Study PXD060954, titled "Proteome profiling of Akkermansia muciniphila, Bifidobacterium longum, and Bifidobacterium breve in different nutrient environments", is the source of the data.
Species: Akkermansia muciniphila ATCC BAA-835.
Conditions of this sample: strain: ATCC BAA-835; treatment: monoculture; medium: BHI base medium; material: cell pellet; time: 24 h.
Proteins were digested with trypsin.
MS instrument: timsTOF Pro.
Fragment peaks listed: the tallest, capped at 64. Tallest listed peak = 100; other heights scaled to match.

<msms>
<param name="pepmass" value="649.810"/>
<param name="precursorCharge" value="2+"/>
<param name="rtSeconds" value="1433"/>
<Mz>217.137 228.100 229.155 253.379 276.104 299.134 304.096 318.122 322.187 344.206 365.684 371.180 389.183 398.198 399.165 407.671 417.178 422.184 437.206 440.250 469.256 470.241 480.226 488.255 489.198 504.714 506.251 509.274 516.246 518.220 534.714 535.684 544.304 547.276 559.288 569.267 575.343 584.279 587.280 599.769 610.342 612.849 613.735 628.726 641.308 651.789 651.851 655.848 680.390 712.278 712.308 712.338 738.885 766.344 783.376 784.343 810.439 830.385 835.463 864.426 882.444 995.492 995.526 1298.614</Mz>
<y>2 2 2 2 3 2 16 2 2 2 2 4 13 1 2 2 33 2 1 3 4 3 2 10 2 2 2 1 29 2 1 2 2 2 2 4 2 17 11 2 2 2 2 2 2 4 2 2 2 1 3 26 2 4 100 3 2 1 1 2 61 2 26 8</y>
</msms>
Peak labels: a3 = 276.104, b3 = 304.096, y2 = 322.187, a4 = 389.183, b4-H2O = 399.165, b4 = 417.178, y3 = 469.256, a5 = 488.255, b5 = 516.246, a6 = 559.288, b6-H2O = 569.267, y4 = 584.279, b6 = 587.280, y5 = 712.338, y6-NH3 = 766.344, y6 = 783.376, y7-H2O = 864.426, y7 = 882.444, y8 = 995.526, p = 1298.614
What it could be:
#1 N[+0.9840]GMLVAQDFFR - 99%
Share of listed intensity explained: 81%
Bond coverage: 7 of 10
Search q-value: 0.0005
Neutral mass: 1297.605 Da
Residues the ladder does not order: N1-M3, F10-R11